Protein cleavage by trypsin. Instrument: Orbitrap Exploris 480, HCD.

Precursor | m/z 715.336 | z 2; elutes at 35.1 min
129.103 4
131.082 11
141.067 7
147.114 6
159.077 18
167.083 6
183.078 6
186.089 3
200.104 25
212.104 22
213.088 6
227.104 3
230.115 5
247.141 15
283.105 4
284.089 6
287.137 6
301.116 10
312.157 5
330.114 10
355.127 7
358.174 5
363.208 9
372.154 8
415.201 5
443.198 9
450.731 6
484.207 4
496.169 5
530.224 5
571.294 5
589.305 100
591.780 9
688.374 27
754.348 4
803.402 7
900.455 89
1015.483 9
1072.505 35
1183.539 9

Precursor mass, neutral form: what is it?
Applying (m/z − 1.00728) × 2 yields 1428.657 Da.

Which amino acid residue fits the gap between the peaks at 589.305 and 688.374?
Gap of 99.069 observed, consistent with residue mass 99.068 for valine (V).

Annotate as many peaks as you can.
147.11 (y1), 363.21 (y3), 589.31 (y5), 688.37 (y6), 803.40 (y7), 900.46 (y8), 450.73 (y8^2), 1015.48 (y9), 1072.51 (y10), 159.08 (b2), 230.12 (b3), 358.17 (b4), 415.20 (b5), 530.22 (b6), 129.10 (y1-H2O), 571.29 (y5-H2O), 1183.54 (y11-NH3), 591.78 (y11-H2O^2), 141.07 (b2-H2O), 212.10 (b3-H2O), 131.08 (a2), 186.09 (internal QG), 200.10 (internal AQ), 213.09 (internal DP), 227.10 (internal PE), 287.14 (internal SAQ), 301.12 (internal QGD), 312.16 (internal PDV), 330.11 (internal PEC), 372.15 (internal AQGD), 443.20 (internal PECL)

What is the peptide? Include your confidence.
ASAQGDPDVPECLK - 0.99